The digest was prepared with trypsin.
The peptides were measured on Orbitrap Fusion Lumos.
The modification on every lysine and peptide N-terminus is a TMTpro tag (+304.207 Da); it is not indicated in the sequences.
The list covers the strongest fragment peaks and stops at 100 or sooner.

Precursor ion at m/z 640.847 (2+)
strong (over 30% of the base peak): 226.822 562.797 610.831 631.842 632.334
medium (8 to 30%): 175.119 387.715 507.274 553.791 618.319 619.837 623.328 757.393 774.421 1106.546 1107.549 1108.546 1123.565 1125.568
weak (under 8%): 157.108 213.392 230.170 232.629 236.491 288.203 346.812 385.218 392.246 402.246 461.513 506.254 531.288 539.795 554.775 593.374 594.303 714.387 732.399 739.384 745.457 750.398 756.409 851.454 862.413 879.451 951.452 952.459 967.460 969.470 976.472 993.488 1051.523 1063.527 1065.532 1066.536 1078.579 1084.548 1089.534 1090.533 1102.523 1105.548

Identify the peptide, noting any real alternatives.
SDSRENLR - 99%

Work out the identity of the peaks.
157.108 [y1-18]; 175.119 [y1]; 288.203 [y2]; 385.218 [y3-17]; 387.715 [y6^2]; 392.246 [b1]; 402.246 [y3]; 507.274 [b2]; 531.288 [y4]; 553.791 [b7^2]; 594.303 [b3]; 631.842 [prec-18^2]; 632.334 [prec-17^2]; 732.399 [b4-18]; 756.409 [y6-18]; 757.393 [y6-17]; 774.421 [y6]; 851.454 [a5]; 879.451 [b5]; 976.472 [b6-17]; 993.488 [b6]